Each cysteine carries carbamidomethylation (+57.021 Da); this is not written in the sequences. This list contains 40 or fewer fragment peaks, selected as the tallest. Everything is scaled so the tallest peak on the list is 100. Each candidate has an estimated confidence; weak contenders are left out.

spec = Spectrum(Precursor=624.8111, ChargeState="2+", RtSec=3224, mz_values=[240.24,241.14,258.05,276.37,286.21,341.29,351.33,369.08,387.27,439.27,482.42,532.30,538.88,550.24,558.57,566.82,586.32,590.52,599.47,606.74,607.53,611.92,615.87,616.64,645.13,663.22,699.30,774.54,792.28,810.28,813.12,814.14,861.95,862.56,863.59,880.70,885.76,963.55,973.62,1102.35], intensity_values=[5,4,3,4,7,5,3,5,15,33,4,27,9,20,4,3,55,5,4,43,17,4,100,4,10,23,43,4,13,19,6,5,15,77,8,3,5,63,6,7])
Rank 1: N(+0.98)GLTYLFYEK (99%)
Mods: deamidation on N1
Elemental formula: C60H85N11O18
Error: +0.2 ppm
Matched intensity: 78%
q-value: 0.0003
Precursor neutral mass: 1247.608 Da
Residues whose order the peaks leave open: N1-G2
Annotation:
| m/z | ion |
|---|---|
| 276.37 | y2 |
| 286.21 | b3 |
| 369.08 | b4-H2O |
| 387.27 | b4 |
| 439.27 | y3 |
| 482.42 | y7++ |
| 532.30 | b5-H2O |
| 538.88 | y8++ |
| 550.24 | b5 |
| 586.32 | y4 |
| 615.87 | precursor-H2O++ |
| 663.22 | b6 |
| 699.30 | y5 |
| 792.28 | b7-H2O |
| 810.28 | b7 |
| 862.56 | y6 |
| 863.59 | y6 isotope |
| 963.55 | y7 |
| 973.62 | b8 |
| 1102.35 | b9 |

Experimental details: Sample organism: Verticillium longisporum. Supernatant proteins precipitated with TCA/acetone, separated by 12% SDS-PAGE, lanes cut into ten slices, in-gel trypsin digestion; C18 PepMap nano-LC with LTQ Velos Pro MS/MS; Proteome Discoverer Sequest/Mascot search, spectral counting. Sample conditions: strain: Vl43; material: culture supernatant (exoproteome); medium: simulated xylem medium; time: 4 days in test medium after 4 days pre-culture. Cleavage enzyme: trypsin. Acquisition: CID on LTQ Orbitrap Velos. Low-resolution MS/MS; allow 0.5 m/z on fragment masses.